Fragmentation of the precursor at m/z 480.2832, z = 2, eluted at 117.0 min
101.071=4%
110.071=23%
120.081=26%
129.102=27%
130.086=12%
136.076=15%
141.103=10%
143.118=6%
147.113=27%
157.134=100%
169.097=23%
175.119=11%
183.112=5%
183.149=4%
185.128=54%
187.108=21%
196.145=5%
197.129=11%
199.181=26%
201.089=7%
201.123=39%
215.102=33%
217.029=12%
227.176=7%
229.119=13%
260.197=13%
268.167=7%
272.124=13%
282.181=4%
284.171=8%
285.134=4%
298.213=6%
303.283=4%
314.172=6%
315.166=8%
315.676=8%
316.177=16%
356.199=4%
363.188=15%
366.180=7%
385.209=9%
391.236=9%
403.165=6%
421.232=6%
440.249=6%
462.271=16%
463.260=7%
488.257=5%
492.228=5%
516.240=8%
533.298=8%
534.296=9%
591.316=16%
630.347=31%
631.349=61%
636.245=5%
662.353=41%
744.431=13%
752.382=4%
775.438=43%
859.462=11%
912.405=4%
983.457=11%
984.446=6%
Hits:
1. ALLAEAMLK, probability 0.99
Elemental formula: C43H78N10O12S
Calculated mass: 958.5521 Da
Precursor mass error: -0.3 ppm
Share of listed intensity explained: 40%
From protein: Endophilin-A1 (SH3GL2, Q99962)
Position in protein: 91-99
Taxon: Homo sapiens
Neutral mass: 958.552 Da
Termini: one end was not made by the enzyme
Order not fixed by the main ion series: A1-L2
Peak identities:
- y1, 147.113
- y2, 260.197
- y3, 391.236
- y4, 462.271
- y5, 591.316
- y6, 662.353
- y7, 775.438
- b2, 185.128
- b3, 298.213
- y1-H2O, 129.102
- y1-NH3, 130.086
- a2, 157.134
- AEA internal, 272.124
- LAE internal, 314.172
- LAEA internal, 385.209
- AEAM internal, 403.165

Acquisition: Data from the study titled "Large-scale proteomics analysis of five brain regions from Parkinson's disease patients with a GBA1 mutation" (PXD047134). Sample origin: Homo sapiens. Non-targeted proteomics of post-mortem brain tissue from Parkinson's disease patients with a GBA1 mutation, idiopathic Parkinson's disease patients and matched controls. The study asks how protein levels and pathways differ between these groups across five brain regions. The enzyme used for digestion was trypsin. Measured on Q Exactive HF (HCD).